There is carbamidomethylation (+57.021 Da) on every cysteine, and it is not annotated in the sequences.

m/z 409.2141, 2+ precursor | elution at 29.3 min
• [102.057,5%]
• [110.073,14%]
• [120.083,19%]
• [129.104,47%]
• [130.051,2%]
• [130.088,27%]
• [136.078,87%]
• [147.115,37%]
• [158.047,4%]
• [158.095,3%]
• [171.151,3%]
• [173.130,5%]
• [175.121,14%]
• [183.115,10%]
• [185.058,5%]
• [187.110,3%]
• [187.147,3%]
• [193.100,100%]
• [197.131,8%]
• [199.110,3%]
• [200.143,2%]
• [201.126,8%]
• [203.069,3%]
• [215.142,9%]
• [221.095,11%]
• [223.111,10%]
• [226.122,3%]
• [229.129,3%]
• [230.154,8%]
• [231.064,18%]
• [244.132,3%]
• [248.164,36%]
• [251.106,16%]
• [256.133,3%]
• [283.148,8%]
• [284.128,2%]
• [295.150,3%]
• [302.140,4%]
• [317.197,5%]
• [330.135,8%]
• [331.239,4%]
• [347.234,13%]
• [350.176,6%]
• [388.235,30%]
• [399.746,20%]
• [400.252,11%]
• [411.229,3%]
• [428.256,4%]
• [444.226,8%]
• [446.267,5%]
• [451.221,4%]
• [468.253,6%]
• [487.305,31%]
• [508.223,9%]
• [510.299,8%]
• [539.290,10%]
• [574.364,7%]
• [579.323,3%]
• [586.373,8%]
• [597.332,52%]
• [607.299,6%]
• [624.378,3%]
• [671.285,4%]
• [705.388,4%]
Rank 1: GYSYVTK
Reliability: 99%
Also possible: none close
Modifications: none; Molecular formula: C38H56N8O12; Calculated mass: 816.4018 Da; Mass error: +14.5 ppm; Explained intensity: 59%; Bond coverage: 5 of 6; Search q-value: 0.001; Neutral mass: 816.414 Da
Peak assignments: 147.12 (y1), 248.16 (y2), 347.23 (y3), 510.30 (y4), 597.33 (y5), 221.10 (b2), 129.10 (y1-H2O), 130.09 (y1-NH3), 230.15 (y2-H2O), 579.32 (y5-H2O), 193.10 (a2), 173.13 (int. VT-CO), 183.12 (int. VT-H2O), 201.13 (int. VT), 223.11 (int. YS-CO), 251.11 (int. YS), 350.18 (int. SYV), 136.08 (Y immonium)

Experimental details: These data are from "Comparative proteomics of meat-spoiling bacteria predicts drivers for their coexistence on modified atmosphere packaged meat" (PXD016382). Conditions of this sample: material: bacterial cells; medium: meat simulation medium; time: exponential growth phase. The protease here was trypsin. Spectra were recorded on Q Exactive HF-X using HCD fragmentation.